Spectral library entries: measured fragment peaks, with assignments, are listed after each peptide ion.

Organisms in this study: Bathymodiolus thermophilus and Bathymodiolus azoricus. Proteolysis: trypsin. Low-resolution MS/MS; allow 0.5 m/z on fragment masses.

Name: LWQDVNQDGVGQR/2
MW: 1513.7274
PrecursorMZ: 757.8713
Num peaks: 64
281.02 79
300.29 122 b2
301.23 63
360.30 335 y3
428.30 130 b3
429.28 74
430.28 63
516.35 456 y5
543.24 143 b4
563.37 125
568.35 248
569.31 72
597.52 93
599.51 204
608.37 807 y11^2
614.36 93 a5 or y6-NH3
624.60 70
625.40 145 b5-NH3
626.51 67 b5-NH3 iso1
631.36 372 y6
632.26 130 y6 iso1
642.44 261 b5
643.34 104 b5 iso1
669.85 542
670.46 192
687.39 63
701.32 217 y12^2
701.93 102
712.42 129
723.42 113
726.42 157
731.74 67
735.64 285
739.63 280
740.59 409
742.37 127 y7-NH3
743.60 85
748.68 552 precursor-H2O^2
749.38 456
815.33 67
856.34 100
867.52 129 b7-NH3
873.42 999 y8
874.54 330 y8 iso1
884.39 107 b7
952.49 150
955.79 76
972.50 220 y9
973.55 72 y9 iso1
999.42 292 b8
1000.45 113 b8 iso1
1055.43 88
1087.50 465 y10
1088.43 303 y10 iso1
1135.59 634
1136.66 275
1138.49 162 b10-NH3
1139.61 69 b10-NH3 iso1
1155.54 206 b10
1156.66 109 b10 iso1
1198.43 70 y11-NH3
1215.62 289 y11
1216.54 162 y11 iso1
1340.73 153 b12
Reliability: very high, 99%

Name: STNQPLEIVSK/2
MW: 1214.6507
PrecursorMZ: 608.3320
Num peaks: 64
189.03 23 b2
226.12 25
234.16 49 y2
243.18 121
244.12 15
285.50 11
303.30 17
320.29 42
333.30 84 y3
334.22 15
395.32 11
396.30 28
413.25 62 b4-H2O
414.36 75 b4-NH3
431.26 246 b4
432.19 20 b4 iso1
446.36 92 y4
447.44 23 y4 iso1
448.50 16
457.74 16
497.04 79
505.61 41
506.40 31
514.44 374 y9^2
541.93 11
556.28 15
559.96 21
564.75 22
565.36 15
575.43 46 y5
576.38 17 y5 iso1
577.36 16
580.21 15
581.73 16
590.61 128
591.35 42
599.53 527 precursor-H2O^2
600.43 71
641.42 12 b6
688.46 11
712.50 16
753.46 20 b7-NH3
770.43 55 b7
771.49 20 b7 iso1
785.55 999 y7
786.55 392 y7 iso1
865.68 13
866.38 21
883.56 58 b8
884.54 19 b8 iso1
896.54 20
897.63 12
913.69 117 y8
914.64 46 y8 iso1
964.56 17
965.62 23 b9-NH3
982.52 78 b9
983.45 25 b9 iso1
1010.46 16
1011.74 11
1027.62 67 y9
1028.72 29 y9 iso1
1069.67 20 b10
1139.74 30
Reliability: very high, 99%

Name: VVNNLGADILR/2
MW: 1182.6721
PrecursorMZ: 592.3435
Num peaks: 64
175.11 21 y1
199.15 46 b2
229.10 21
288.33 42 y2
313.30 26 b3
314.31 16
327.31 17
342.26 29
399.32 24 a4
401.40 92 y3
402.45 18 y3 iso1
410.27 50 b4-NH3
424.35 17
427.30 83 b4
428.31 19 b4 iso1
441.29 49
442.21 19
476.02 16
484.48 167 y9-H2O^2
493.48 215 y9^2
495.27 65
505.53 16
506.27 58
512.36 55 a5
516.33 117 y4
517.36 23 y4 iso1
523.28 212 b5-NH3
524.27 36 b5-NH3 iso1
540.31 377 b5
541.30 80 b5 iso1
542.74 38 y10^2
543.37 17
568.18 18
570.04 19
574.10 32
575.14 80
575.95 27
580.18 80
581.11 22
582.71 18
583.84 418
587.41 21 y5
606.42 18
644.43 999 y6
645.41 285 y6 iso1
651.37 58 b7-NH3
668.51 17
669.60 16
757.52 199 y7
758.46 58 y7 iso1
766.59 19
783.42 26 b8
871.52 79 y8
872.54 34 y8 iso1
879.47 29 b9-NH3
880.54 18 b9-NH3 iso1
897.55 15
967.66 19
968.57 37 y9-NH3
985.57 278 y9
986.63 122 y9 iso1
992.65 29 b10-NH3
1009.57 34 b10
1095.66 21
Reliability: very high, 99%

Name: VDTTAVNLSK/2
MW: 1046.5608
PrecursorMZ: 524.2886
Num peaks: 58
187.09 23 a2
215.10 33 b2
234.28 10
244.17 11
262.28 17
270.30 17
288.31 15
316.28 18
371.33 12
373.35 16
380.52 22
389.33 33 a4
399.38 30 b4-H2O
408.45 53
414.95 193
415.83 19
417.38 36
421.63 10
423.96 56
430.45 94
431.38 12
457.26 19
461.46 44 y4
465.98 114 y9-H2O^2
466.96 14
470.38 20
488.30 37 b5
489.19 10 b5 iso1
493.43 16
505.68 60
506.46 140
507.30 16
511.61 11
515.11 999 precursor-H2O^2
515.78 307
560.34 75 y5
561.42 11 y5 iso1
569.35 12
587.36 20 b6
591.32 14
631.46 81 y6
632.43 18 y6 iso1
657.19 15
673.45 58 a7
674.44 28
732.53 50 y7
733.50 11 y7 iso1
759.45 38
760.43 23
819.48 12
833.53 118 y8
834.53 34 y8 iso1
845.45 15
846.48 43
847.51 15
859.59 23
860.42 11
948.58 16
Reliability: very high, 99%

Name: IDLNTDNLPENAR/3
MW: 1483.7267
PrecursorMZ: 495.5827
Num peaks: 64
199.15 31
202.07 23
219.22 40
229.15 31
288.30 66
293.80 717 y5^2
350.34 47 y6^2
360.36 48 y3
381.41 26
384.90 24
393.87 58
401.23 27
403.31 32
407.43 30 y7^2
427.41 111
436.22 164
436.83 74
441.46 99 b8-H2O^2
448.97 42
450.26 330 b8^2
450.89 122
456.41 43
462.39 25
464.54 58
473.30 44
474.25 32
476.40 57
477.42 82
478.29 93
479.20 26
481.45 25
483.15 50
484.13 96
486.06 108
487.16 249
489.26 63 y4
514.87 26
570.80 36
573.32 88
586.32 999 y5
587.30 221 y5 iso1
588.13 27
589.35 55
620.55 39
628.87 60 y11^2
634.94 32
643.00 71
672.42 31 b6
677.95 28
686.19 96 y12^2
686.89 25
704.42 29
755.57 34
762.37 44
768.45 39
769.44 82
773.49 184
786.38 416 b7
787.46 113 b7 iso1
881.37 29
882.45 86 b8-NH3
883.46 32 b8-NH3 iso1
899.48 121 b8
900.48 39 b8 iso1
Reliability: very high, 99%